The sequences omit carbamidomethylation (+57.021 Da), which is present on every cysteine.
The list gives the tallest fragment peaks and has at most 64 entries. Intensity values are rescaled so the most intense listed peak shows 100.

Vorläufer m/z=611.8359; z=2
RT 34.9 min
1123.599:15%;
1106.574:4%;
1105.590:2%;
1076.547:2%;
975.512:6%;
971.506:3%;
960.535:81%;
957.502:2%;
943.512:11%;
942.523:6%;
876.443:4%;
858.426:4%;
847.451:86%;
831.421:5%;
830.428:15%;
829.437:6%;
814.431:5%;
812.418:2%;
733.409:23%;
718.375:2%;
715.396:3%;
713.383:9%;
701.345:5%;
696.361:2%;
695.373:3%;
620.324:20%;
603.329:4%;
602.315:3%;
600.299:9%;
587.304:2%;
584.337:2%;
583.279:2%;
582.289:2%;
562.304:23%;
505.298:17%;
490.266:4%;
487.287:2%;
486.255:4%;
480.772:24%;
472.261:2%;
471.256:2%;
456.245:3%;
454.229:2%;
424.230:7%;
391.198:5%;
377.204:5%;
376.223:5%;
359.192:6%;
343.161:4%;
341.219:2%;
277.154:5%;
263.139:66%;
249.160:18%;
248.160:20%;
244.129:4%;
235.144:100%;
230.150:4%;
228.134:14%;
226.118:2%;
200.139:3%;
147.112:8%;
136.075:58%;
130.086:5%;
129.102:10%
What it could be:
* VYINLDKETK [0.99]
Mods: none | Molecular formula: C55H91N13O18 | Matched intensity: 91% | Bonds covered: 9 of 9 | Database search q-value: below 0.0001 | Observed mass: 1221.657 Da | Order taken from the database: none
Assignments:
- a2, 235.14
- y7, 847.45
- y8, 960.54
- b2, 263.14
- imm Y, 136.08
- y8++, 480.77
- y6, 733.41
- y9++, 562.30
- y2, 248.16
- y5, 620.32
- YI-CO internal, 249.16
- y4, 505.30
- y7-NH3, 830.43
- y9, 1123.60
- IN internal, 228.13
- y8-NH3, 943.51
- y1-H2O, 129.10
- y1, 147.11
- y7++, 424.23
- b8, 975.51
- y3-H2O, 359.19
- y8-H2O, 942.52
- YI internal, 277.15
- b6-NH3, 701.35
- y1-NH3, 130.09
- y3, 377.20
- YIN internal, 391.20
- b3, 376.22
- y9-NH3, 1106.57
- DK internal, 244.13
- b4, 490.27
- precursor-NH3++, 603.33
- LDKE internal, 486.26
- NLD internal, 343.16
- y2-H2O, 230.15
- INLD internal, 456.25
- y5-H2O, 602.32
- y6-H2O, 715.40
- IN-CO internal, 200.14
- y4-H2O, 487.29
- b6, 718.38
- INL internal, 341.22
- NLDK internal, 471.26
- b8-H2O, 957.50
- y9-H2O, 1105.59

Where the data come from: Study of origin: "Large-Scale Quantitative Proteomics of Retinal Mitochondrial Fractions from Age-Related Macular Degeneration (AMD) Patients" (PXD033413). Material from Homo sapiens was analysed. Conditions of this sample: material: retinal pigment epithelium, organelle-enriched fraction; clinical group: early AMD (Minnesota Grading System stage 2). Digestion: trypsin. Source instrument: Orbitrap Fusion Lumos.